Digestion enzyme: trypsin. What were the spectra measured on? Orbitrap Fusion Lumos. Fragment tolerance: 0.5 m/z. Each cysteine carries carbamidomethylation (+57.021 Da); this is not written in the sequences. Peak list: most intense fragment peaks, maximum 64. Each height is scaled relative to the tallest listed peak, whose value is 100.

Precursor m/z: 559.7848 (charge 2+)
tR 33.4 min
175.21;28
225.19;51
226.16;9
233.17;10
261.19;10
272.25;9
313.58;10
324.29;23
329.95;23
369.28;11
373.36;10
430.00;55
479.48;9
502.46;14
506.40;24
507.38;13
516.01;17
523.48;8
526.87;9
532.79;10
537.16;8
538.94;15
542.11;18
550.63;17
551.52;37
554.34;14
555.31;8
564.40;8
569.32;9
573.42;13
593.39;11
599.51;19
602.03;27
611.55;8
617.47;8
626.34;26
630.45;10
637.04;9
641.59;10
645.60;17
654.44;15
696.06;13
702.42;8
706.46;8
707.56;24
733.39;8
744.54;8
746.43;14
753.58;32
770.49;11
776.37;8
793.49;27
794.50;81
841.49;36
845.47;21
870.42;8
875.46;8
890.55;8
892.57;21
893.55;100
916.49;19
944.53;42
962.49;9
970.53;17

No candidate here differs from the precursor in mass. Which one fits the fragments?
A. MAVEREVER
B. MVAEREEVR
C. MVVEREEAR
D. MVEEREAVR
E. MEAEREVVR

Candidate E. Ion types: b and y; matched: 3 for A, 3 for B, 4 for C, 5 for D and 10 for E.

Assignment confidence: 0.99
Ion assignments: y7^2+ 430.00, b8 944.53, y1 175.21, y5^2+ 329.95, b7 845.47, y8-17 970.53, y4 502.46, b6 746.43, y6-17 770.49, b2 261.19, y3 373.36, a2 233.17, b5 617.47